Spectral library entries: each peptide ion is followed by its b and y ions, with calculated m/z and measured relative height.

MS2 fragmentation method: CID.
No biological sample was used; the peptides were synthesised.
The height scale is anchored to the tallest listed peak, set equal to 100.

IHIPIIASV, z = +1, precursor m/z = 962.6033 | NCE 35
276.16 1 y3
364.23 18 b3
389.24 2 y4
461.29 1 b4
502.32 1 y5
574.37 19 b5
599.38 75 y6
687.46 32 b6
712.46 22 y7
758.49 42 b7
845.52 100 b8
849.52 2 y8

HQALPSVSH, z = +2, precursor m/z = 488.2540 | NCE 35
156.08 60 y1
215.11 1 y4^2
243.11 32 y2
263.63 12 y5^2
266.12 47 b2
274.15 9 b5^2
320.18 5 y6^2
337.16 11 b3
342.18 6 y3
367.20 3 b7^2
410.72 55 b8^2
419.72 27 y8^2
429.21 7 y4
450.25 49 b4
526.26 63 y5
547.30 4 b5
634.33 7 b6
639.35 23 y6
710.38 100 y7
733.40 32 b7
820.43 55 b8
838.44 28 y8

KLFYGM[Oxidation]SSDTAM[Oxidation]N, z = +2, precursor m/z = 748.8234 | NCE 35
242.19 1 b2
280.10 16 y2
351.13 7 y3
389.25 10 b3
422.21 1 b7^2
452.18 6 y4
465.72 1 b8^2
523.24 1 b9^2
552.32 15 b4
567.21 5 y5
573.76 3 b10^2
609.28 20 b11^2
609.34 20 b5
654.24 7 y6
682.80 100 b12^2
741.27 12 y7
756.37 9 b6
843.41 7 b7
888.31 2 y8
930.44 9 b8
945.33 16 y9
1045.47 15 b9
1108.39 20 y10
1146.51 17 b10
1217.55 45 b11
1255.46 8 y11
1364.59 5 b12
1368.54 1 y12

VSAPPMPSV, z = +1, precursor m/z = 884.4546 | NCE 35
302.17 1 y3
355.20 1 b4
433.21 1 y4
452.25 1 b5
530.26 2 y5
583.29 27 b6
627.32 100 y6
680.34 2 b7
698.35 18 y7
767.38 4 b8
785.39 1 y8

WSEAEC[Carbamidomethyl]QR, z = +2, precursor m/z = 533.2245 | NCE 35
175.12 7 y1
274.12 31 b2
296.63 1 y4^2
303.18 12 y2
332.15 2 y5^2
396.67 4 y6^2
403.16 11 b3
440.18 1 y7^2
463.21 73 y3
474.20 16 b4
592.25 52 y4
603.24 12 b5
663.29 64 y5
763.27 2 b6
792.33 100 y6
879.36 34 y7
891.33 3 b7

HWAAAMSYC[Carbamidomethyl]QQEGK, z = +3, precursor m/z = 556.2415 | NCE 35
167.09 1 y3^2
204.13 23 y2
231.12 2 y4^2
269.13 4 b5^2
295.15 3 y5^2
324.15 4 b2
333.18 18 y3
334.65 6 b6^2
375.17 24 y6^2
378.17 18 b7^2
395.18 2 b3
456.70 50 y7^2
459.70 13 b8^2
461.24 45 y4
466.22 5 b4
500.21 49 y8^2
537.26 47 b5
539.72 64 b9^2
565.73 7 y9^2
589.29 35 y5
601.25 5 y10^2
603.74 16 b10^2
667.77 35 b11^2
668.30 72 b6
672.29 5 y12^2
732.30 100 b12^2
749.32 67 y6
755.33 29 b7
760.81 22 b13^2
765.33 3 y13^2
912.39 18 y7
918.39 13 b8
999.42 10 y8
1078.42 2 b9
1130.46 1 y9
1201.50 1 y10